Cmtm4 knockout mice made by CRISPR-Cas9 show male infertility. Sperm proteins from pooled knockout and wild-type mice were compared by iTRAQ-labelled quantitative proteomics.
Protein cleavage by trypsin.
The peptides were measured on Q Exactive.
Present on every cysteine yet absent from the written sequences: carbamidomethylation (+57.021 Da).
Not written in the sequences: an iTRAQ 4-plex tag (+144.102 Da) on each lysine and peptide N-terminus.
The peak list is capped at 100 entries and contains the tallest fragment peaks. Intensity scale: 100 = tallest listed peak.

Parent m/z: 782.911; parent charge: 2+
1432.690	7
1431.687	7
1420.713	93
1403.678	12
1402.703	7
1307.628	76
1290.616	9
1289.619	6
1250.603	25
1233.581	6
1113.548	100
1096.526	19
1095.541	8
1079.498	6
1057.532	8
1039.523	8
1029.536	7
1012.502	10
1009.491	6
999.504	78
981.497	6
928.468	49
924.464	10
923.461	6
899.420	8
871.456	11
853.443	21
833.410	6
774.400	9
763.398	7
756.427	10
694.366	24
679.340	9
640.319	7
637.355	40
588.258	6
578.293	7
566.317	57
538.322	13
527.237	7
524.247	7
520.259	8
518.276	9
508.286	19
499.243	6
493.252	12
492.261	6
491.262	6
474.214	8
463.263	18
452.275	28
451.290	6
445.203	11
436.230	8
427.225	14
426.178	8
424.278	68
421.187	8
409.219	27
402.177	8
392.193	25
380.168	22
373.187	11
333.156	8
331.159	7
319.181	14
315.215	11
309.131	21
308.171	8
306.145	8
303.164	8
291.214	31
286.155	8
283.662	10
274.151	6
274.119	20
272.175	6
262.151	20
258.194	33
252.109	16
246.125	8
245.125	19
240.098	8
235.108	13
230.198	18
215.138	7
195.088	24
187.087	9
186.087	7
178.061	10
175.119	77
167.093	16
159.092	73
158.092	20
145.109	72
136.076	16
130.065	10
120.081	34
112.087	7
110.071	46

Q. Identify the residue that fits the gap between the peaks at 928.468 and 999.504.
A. The distance between the peaks is 71.036, which fits the residue mass of alanine (A), 71.037.

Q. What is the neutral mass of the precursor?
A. 1563.807 Da, from (m/z − 1.00728) × 2.

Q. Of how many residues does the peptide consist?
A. 12 residues.

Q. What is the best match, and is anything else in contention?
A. LGHNAFSWVFSR - very high

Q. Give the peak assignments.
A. 110.071 [imm H] | 112.087 [imm R-NH3] | 120.081 [imm F] | 145.109 [whole tag] | 158.092 [y(1)-NH3] | 159.092 [imm W] | 167.093 [internal GH-CO] | 175.119 [y(1)] | 186.087 [internal NA] | 195.088 [internal GH] | 230.198 [a(1)] | 235.108 [internal FS] | 245.125 [y(2)-NH3] | 246.125 [internal SW-CO] | 252.109 [internal HN] | 258.194 [b(1)] | 262.151 [y(2)] | 274.119 [internal SW] | 286.155 [internal WV] | 306.145 [internal AFS] | 309.131 [internal GHN] | 315.215 [b(2)] | 333.156 [internal NAF] | 373.187 [internal SWV] | 380.168 [internal GHNA] | 392.193 [y(3)-NH3] | 409.219 [y(3)] | 421.187 [internal FSW] | 424.278 [a(3)] | 427.225 [b(7)-H2O++] | 436.230 [b(7)++] | 452.275 [b(3)] | 491.262 [y(4)-NH3] | 508.286 [y(4)] | 520.259 [internal FSWV] | 538.322 [a(4)] | 566.317 [b(4)] | 637.355 [b(5)] | 694.366 [y(5)] | 774.400 [prec-NH3++] | 853.443 [b(7)-H2O] | 871.456 [b(7)] | 928.468 [y(7)] | 981.497 [y(8)-H2O] | 999.504 [y(8)] | 1029.536 [a(8)] | 1039.523 [b(8)-H2O] | 1057.532 [b(8)] | 1095.541 [y(9)-H2O] | 1096.526 [y(9)-NH3] | 1113.548 [y(9)] | 1233.581 [y(10)-NH3] | 1250.603 [y(10)] | 1289.619 [y(11)-H2O] | 1290.616 [y(11)-H2O isotope] | 1307.628 [y(11)]